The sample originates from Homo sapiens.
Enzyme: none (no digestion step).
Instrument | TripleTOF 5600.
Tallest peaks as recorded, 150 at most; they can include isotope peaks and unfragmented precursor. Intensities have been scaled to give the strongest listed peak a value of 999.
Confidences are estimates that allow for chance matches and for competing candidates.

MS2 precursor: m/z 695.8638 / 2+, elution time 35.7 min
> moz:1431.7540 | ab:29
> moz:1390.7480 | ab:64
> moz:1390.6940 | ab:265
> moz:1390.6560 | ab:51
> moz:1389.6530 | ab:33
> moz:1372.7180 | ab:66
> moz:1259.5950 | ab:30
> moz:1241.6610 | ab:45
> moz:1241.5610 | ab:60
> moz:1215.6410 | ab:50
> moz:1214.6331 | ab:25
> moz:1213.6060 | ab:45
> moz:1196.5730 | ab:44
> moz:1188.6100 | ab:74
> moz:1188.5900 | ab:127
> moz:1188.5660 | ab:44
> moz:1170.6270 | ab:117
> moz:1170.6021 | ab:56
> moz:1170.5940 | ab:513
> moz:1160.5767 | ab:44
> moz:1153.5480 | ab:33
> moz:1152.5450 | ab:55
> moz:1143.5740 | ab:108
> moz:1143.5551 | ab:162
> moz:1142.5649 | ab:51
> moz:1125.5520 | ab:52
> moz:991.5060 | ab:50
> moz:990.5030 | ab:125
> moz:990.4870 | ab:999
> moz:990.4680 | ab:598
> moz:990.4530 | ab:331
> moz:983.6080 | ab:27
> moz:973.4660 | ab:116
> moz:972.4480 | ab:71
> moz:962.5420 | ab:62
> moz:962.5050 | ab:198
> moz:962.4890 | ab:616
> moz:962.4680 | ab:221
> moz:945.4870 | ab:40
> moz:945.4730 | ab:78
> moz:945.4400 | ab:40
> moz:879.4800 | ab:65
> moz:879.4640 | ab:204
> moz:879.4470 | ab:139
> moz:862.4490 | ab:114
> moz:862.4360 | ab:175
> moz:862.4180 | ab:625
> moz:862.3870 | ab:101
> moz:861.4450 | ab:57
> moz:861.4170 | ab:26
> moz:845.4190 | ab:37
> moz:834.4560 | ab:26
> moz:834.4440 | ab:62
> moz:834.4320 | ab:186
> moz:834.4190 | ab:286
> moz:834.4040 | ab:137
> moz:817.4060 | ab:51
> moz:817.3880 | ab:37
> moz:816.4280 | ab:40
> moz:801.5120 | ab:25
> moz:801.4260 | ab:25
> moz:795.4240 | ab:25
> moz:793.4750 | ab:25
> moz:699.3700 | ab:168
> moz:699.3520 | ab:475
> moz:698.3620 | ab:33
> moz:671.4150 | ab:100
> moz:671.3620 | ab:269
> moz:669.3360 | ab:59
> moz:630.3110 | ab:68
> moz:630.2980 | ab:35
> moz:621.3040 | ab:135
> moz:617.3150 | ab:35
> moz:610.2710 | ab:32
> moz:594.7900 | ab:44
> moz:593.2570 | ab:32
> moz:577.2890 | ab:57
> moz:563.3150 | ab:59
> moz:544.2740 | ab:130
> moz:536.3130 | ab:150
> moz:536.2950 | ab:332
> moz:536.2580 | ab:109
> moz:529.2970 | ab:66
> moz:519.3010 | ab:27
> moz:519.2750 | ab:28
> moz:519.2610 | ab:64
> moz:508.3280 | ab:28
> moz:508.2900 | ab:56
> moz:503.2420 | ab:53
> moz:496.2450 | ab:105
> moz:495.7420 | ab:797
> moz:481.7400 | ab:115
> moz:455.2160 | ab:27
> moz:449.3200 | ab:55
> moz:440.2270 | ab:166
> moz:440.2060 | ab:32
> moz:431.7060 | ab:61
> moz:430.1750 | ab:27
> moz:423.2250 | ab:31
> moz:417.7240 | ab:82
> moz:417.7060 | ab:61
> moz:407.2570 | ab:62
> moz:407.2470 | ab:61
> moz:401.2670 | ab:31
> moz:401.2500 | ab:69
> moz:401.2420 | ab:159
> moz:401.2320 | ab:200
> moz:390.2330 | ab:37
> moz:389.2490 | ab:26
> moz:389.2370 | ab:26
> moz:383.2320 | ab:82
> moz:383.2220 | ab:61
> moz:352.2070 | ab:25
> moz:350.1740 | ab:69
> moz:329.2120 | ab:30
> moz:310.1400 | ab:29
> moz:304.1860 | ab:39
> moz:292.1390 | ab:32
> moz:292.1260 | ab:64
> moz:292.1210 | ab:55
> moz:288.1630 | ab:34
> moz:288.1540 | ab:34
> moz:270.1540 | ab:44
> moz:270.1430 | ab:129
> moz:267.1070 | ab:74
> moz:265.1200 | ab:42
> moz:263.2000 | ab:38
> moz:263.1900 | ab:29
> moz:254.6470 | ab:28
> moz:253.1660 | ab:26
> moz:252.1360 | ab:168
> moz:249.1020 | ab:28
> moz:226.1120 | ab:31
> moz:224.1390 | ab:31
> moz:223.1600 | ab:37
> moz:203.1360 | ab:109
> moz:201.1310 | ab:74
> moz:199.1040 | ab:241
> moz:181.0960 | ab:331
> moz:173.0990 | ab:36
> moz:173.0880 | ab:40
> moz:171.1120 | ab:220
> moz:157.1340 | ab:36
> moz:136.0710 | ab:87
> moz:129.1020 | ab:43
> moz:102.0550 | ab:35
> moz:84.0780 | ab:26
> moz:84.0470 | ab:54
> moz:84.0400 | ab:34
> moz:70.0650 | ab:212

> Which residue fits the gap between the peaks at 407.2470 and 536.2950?
Peak-to-peak difference 129.0480; matches glutamate (E), residue mass 129.0426.

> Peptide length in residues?
The peptide has 11 residues.

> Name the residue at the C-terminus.
Residue: leucine or isoleucine (L/I).

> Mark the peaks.
70.07 imm(P), 102.06 imm(E), 203.14 y2, 252.14 internal PTA-H2O, 253.17 b2-NH3, 270.14 internal PTA, 304.19 y3, 383.23 y4-H2O, 389.24 b3-H2O, 401.24 y4, 407.25 b3, 431.71 b6^2+, 495.74 b7^2+, 496.25 b7^2+ iso1, 519.26 b4-NH3, 529.30 y5, 536.30 b4, 544.27 b8^2+, 594.79 b9^2+, 621.30 b10-H2O^2+, 630.31 b10^2+, 671.36 a5, 699.35 b5, 834.42 a6, 862.42 b6, 972.45 b7-H2O, 973.47 b7-NH3, 990.49 b7, 1160.58 a9, 1188.59 b9, 1259.60 b10

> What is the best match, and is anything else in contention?
RLHEYYQPTAL
ID confidence: 0.99

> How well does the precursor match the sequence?
We calculate m/z 695.8593, so the error is +6.4 ppm.

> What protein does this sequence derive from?
Pleckstrin homology domain-containing family M member 1 (PLEKHM1, Q9Y4G2), residues 144 to 154.